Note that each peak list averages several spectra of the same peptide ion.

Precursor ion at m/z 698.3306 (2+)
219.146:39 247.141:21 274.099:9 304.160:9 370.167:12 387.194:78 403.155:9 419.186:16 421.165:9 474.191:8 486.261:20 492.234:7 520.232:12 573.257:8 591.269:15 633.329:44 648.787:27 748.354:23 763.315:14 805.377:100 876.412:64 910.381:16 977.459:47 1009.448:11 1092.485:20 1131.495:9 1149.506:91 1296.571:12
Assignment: VFGDTAGDFVPDR (0.99)
PTMs: none
Molecular formula: C62H90N16O21
Calculated monoisotopic mass: 1394.6466 Da
Share of listed intensity explained: 98%
Order not shown by the fragments: P11-R13
Labelled peaks:
* 387.194 = y3
* 486.261 = y4
* 633.329 = y5
* 748.354 = y6
* 805.377 = y7
* 876.412 = y8
* 977.459 = y9
* 1092.485 = y10
* 1149.506 = y11
* 1296.571 = y12
* 648.787 = y12²⁺
* 247.141 = b2
* 304.160 = b3
* 419.186 = b4
* 520.232 = b5
* 591.269 = b6
* 763.315 = b8
* 910.381 = b9
* 1009.448 = b10
* 370.167 = y3-NH3
* 1131.495 = y11-H2O
* 573.257 = b6-H2O
* 219.146 = a2
* 492.234 = a5
* 274.099 = GDT internal
* 421.165 = FGDT internal

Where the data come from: Species sampled: Zea mays. Frag. method: CID.